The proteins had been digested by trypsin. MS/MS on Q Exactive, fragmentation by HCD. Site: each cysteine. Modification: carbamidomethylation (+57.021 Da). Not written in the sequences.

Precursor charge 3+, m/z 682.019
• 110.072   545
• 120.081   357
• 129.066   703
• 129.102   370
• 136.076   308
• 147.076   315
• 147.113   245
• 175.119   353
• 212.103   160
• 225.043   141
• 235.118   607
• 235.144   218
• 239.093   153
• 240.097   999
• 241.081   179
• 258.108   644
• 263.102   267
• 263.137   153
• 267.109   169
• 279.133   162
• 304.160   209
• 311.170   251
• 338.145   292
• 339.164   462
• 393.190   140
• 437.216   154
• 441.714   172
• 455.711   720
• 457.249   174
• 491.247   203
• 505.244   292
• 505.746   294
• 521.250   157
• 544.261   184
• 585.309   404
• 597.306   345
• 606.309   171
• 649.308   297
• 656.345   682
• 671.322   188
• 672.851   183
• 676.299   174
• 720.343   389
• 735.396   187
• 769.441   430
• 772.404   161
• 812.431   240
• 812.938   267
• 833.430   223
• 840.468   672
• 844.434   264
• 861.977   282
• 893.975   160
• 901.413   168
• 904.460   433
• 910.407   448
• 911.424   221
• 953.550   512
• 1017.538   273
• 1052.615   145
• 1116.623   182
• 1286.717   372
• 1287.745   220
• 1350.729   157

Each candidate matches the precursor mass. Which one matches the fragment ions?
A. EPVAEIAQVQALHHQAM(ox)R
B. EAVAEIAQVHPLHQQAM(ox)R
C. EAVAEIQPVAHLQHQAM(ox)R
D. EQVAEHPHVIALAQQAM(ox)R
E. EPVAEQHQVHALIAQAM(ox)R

The answer is D.

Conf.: high
Matched peaks:
- 175.12: y1 +R
- 393.19: y3 +AM(ox)
- 521.25: y4 +Q
- 649.31: y5 +Q
- 720.34: y6 +A
- 833.43: y7 +L
- 904.46: y8 +A
- 1017.54: y9 +I
- 1116.62: y10 +V
- 1350.73: y12 +PH
- 844.43: y15²⁺ +AEH
- 893.98: y16²⁺ +V
- 258.11: b2 +EQ
- 606.31: b11²⁺
- 457.25: y4-CH4SO
- 585.31: y5-CH4SO
- 656.35: y6-CH4SO
- 840.47: y8-CH4SO
- 953.55: y9-CH4SO
- 1052.62: y10-CH4SO
- 861.98: y16-CH4SO²⁺
- 240.10: b2-H2O
- 241.08: b2-NH3
- 339.16: b3-H2O
- 676.30: b6-H2O
- 910.41: b8-H2O
- 455.71: b8-H2O²⁺
- 505.24: b9-H2O²⁺
- 505.75: b9-NH3²⁺
- 597.31: b11-H2O²⁺
- 235.12: int. HP
- 267.11: int. EH
- 338.15: int. AEH
- 437.22: int. VAEH
- 110.07: immonium H